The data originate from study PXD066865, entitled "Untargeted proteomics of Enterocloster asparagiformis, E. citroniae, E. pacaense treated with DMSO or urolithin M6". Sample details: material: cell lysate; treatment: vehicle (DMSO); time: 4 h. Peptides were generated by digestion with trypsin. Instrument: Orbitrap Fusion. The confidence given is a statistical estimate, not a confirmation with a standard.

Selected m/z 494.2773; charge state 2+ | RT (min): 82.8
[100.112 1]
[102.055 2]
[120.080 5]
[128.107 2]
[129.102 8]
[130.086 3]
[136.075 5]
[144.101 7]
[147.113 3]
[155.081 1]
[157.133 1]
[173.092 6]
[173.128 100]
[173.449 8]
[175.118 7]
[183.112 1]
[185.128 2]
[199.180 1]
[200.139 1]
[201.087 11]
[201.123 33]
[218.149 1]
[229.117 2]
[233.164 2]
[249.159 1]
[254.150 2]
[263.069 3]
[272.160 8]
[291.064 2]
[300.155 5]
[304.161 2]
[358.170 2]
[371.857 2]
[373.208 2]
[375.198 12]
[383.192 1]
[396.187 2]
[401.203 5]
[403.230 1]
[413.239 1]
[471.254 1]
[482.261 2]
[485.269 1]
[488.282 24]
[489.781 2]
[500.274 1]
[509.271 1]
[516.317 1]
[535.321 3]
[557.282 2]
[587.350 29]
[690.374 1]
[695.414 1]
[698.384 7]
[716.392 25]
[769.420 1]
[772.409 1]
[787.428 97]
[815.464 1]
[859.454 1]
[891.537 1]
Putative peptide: SIAEVLAER (confidence 98%)
Mods: none; Molecular formula: C42H74N12O15; Precursor mass error: +0.4 ppm; Matched intensity: 84%; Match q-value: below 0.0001; Measured neutral mass: 986.540 Da
Ion assignments: 102.055 is Imm-E, 157.133 is int. IA-CO, 173.092 is int. AE-CO, 173.128 is a_2, 175.118 is y_1, 183.112 is b_2-H2O, 185.128 is int. IA, 201.087 is int. AE, 201.123 is b_2, 229.117 is int. EV, 254.150 is b_3-H2O, 272.160 is b_3, 300.155 is int. AEV, 304.161 is y_2, 358.170 is y_3-NH3, 373.208 is a_4, 375.198 is y_3, 383.192 is b_4-H2O, 401.203 is b_4, 413.239 is int. IAEV, 471.254 is y_4-NH3, 482.261 is b_5-H2O, 485.269 is precursor-H2O++, 488.282 is y_4, 500.274 is b_5, 587.350 is y_5, 698.384 is y_6-H2O, 716.392 is y_6, 769.420 is y_7-H2O, 787.428 is y_7